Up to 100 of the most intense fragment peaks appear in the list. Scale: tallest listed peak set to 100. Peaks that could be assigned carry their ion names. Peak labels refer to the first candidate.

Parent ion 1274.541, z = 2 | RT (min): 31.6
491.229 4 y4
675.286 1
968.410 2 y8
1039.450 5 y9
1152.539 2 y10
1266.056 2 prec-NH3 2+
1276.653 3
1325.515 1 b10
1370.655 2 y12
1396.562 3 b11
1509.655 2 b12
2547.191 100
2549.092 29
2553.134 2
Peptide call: VYDYYETDEFAIAEYNAPC(cam)SK
Conf.: very likely, 90%
PTMs: carbamidomethylation on C19 | Formula: C115H158N24O40S | Theoretical neutral mass: 2547.0788 Da | Share of listed intensity explained: 14% | From protein: Alpha-2-macroglobulin (A2M, P01023) | Protein positions: 1449-1469 | Precursor neutral mass: 2547.067 Da

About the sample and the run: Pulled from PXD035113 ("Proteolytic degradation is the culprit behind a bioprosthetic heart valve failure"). Derived from Homo sapiens. Proteins were subjected to digestion with trypsin. Spectra from maXis.